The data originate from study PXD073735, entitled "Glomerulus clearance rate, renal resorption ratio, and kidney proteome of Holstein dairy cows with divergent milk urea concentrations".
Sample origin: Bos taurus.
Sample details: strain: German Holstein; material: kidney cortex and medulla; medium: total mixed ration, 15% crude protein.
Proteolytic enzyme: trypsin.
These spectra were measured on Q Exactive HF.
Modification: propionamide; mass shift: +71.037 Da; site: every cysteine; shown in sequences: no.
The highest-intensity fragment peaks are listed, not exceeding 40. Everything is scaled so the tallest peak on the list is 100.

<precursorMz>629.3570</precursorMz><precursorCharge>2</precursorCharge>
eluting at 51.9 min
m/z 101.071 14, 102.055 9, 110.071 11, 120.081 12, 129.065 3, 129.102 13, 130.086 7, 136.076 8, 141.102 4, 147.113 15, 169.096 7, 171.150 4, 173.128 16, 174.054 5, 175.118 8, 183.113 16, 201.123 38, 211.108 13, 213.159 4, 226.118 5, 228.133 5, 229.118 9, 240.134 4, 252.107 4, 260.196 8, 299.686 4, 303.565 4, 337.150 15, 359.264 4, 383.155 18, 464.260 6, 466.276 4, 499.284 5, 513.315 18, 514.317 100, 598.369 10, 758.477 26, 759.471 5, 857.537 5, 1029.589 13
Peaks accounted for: y1 at 147.113, y2 at 260.196, y3 at 359.264, y7 at 758.477, y8 at 857.537, y10 at 1029.589, b2 at 229.118, y1-H2O at 129.102, y1-NH3 at 130.086, b2-H2O at 211.108, b4-H2O at 383.155, a1 at 102.055, a2 at 201.123, Q immonium at 101.071
Top candidate: EVGDVGQTLVIK - confident
Elemental formula: C55H96N14O19
Calculated monoisotopic mass: 1256.6976 Da
Error: +1.5 ppm
Intensity explained: 40%
Backbone bonds with an ion: 6 of 11
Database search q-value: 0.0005
Protein: non-specific serine/threonine protein kinase (SLK, G3X696)
Residues: 577-588
Species: Bos taurus
Observed mass: 1256.699 Da
Order not fixed by the main ion series: E1-V2, G3-D4, G6-L9